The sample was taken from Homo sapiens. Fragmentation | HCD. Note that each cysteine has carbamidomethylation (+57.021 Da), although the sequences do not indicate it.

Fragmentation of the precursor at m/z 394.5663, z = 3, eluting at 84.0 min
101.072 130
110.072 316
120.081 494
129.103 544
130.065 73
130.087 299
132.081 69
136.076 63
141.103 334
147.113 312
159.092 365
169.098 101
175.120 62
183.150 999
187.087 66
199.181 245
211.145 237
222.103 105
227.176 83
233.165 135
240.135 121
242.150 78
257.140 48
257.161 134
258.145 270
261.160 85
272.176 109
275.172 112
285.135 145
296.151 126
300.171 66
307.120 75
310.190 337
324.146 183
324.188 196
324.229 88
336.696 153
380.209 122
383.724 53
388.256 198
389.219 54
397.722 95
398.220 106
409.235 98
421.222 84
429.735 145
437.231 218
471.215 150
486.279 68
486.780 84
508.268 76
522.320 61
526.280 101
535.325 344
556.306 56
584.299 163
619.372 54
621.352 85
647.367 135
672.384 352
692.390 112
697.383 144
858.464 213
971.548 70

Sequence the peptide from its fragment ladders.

The precursor sits at m/z 394.5663 with charge 3+, so the neutral mass is 1180.677 Da.

We read the y series from the C-terminus, starting from water plus a proton (19.018):
y1 147.113: +128.095 = K
y2 275.172: +128.059 = Q
y3 388.256: +113.084 = L/I
y4 535.325: +147.069 = F
y5 672.384: +137.059 = H
y6 858.464: +186.080 = W
y7 971.548: +113.084 = L/I
Step from the final y ion to the whole peptide (MH+): 210.14 = a gap (could be L/I + P, in either order)

b ions, from the N-terminus, starting at a proton (1.007):
b2 211.145: +210.138 = a gap (could be L/I + P, in either order)
b3 324.229: +113.084 = L/I
b5 647.367: +323.138 = a gap (could be H + W, in either order)

The steps fix <gap 210.138>LWHFLQK, where a mass stands for residues that they leave open. I and L are not distinguished.

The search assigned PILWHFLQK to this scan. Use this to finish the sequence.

210.138 = PI (calculated 210.137)
Whole peptide: calculated 1180.676 Da, measured 1180.677.

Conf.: 99%
Matched peaks: [(183.150, "a2"), (129.103, "y1-H2O"), (120.081, "immonium F"), (159.092, "immonium W"), (672.384, "y5"), (535.325, "y4"), (110.072, "immonium H"), (147.113, "y1"), (130.087, "y1-NH3"), (258.145, "y2-NH3"), (199.181, "internal IL-CO"), (211.145, "b2"), (437.231, "internal LWH"), (858.464, "y6"), (388.256, "y3"), (324.188, "b5^2"), (324.146, "internal WH"), (584.299, "internal LWHF"), (336.696, "y5^2"), (471.215, "internal WHF"), (429.735, "y6^2"), (285.135, "internal HF"), (647.367, "b5"), (233.165, "internal FL-CO"), (257.161, "y2-H2O"), (101.072, "immonium Q"), (296.151, "internal WH-CO"), (275.172, "y2"), (272.176, "internal LW-CO"), (398.220, "internal HFL"), (526.280, "internal HFLQ"), (397.722, "b6^2"), (324.229, "b3"), (261.160, "internal FL"), (421.222, "y6-NH3^2"), (486.780, "y7^2+i"), (227.176, "internal IL"), (242.150, "internal LQ"), (971.548, "y7"), (486.279, "y7^2"), (300.171, "internal LW"), (389.219, "internal FLQ"), (619.372, "a5"), (257.140, "internal HF-CO")]